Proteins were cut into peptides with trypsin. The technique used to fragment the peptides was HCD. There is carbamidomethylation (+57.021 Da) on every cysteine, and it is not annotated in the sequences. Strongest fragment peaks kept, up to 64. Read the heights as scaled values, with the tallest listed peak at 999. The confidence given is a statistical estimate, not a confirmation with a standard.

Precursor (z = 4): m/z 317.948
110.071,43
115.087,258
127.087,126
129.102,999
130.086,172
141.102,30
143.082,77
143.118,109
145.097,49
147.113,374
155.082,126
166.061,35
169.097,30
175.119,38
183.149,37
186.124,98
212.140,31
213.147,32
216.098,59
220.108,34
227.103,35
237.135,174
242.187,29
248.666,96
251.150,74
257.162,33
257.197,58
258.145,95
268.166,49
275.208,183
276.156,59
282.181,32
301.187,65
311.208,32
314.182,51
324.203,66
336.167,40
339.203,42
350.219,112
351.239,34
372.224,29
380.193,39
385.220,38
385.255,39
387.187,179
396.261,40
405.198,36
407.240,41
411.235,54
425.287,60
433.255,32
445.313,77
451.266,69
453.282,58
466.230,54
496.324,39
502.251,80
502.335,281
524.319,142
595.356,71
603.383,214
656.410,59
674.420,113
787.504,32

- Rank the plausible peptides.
  1) AAGKGPLATGGIKK | very high, 99%

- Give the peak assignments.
  y1-H2O (129.10), y1 (147.11), y5 (502.34), a2 (115.09), y6 (603.38), y2 (275.21), y1-NH3 (130.09), y7 (674.42), y4 (445.31), b2 (143.08), b7 (595.36), int(TGG) (216.10), y7-H2O (656.41), y2-H2O (257.20), int(AGKG) (314.18), int(GPL) (268.17), int(GPLA) (339.20), int(KGPL) (396.26), b5 (385.22), int(AGK) (257.16), y8 (787.50), int(PLA) (282.18)